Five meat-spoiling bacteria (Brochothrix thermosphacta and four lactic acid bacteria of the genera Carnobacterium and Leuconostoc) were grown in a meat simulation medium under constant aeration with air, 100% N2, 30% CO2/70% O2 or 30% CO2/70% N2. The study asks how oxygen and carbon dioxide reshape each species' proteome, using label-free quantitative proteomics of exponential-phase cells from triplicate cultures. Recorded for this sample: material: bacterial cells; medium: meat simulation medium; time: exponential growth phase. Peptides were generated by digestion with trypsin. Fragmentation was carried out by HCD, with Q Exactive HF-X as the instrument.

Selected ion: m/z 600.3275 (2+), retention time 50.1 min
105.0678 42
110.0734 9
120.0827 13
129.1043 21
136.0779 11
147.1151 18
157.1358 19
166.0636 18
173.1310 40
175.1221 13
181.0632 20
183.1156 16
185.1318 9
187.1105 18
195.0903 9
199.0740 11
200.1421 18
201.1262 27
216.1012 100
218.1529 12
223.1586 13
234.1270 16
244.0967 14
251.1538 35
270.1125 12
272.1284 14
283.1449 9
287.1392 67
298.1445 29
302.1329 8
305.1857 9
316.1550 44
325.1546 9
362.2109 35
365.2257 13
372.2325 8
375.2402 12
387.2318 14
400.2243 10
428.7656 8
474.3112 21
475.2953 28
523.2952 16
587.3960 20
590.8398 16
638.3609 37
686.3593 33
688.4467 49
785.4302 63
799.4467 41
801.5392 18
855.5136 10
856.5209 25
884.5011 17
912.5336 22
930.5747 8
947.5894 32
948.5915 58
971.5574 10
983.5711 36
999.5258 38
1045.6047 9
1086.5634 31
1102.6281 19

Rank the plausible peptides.
LSDVFYIGGTK, high

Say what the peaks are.
120.08 -> immonium F | 129.10 -> y1-H2O | 136.08 -> immonium Y | 147.12 -> y1 | 173.13 -> a2 | 183.12 -> b2-H2O | 201.13 -> b2 | 298.14 -> b3-H2O | 305.19 -> y3 | 316.16 -> b3 | 362.21 -> y4 | 475.30 -> y5 | 638.36 -> y6 | 785.43 -> y7 | 884.50 -> y8 | 999.53 -> y9 | 1086.56 -> y10
Likely co-fragmented peptide: SQAILYSAFAK (2+), giving 216.10 -> b2 | 218.15 -> y2 | 287.14 -> b3 | 365.23 -> y3 | 400.22 -> b4 | 523.30 -> y5 | 686.36 -> y6 | 799.45 -> y7 | 912.53 -> y8 | 983.57 -> y9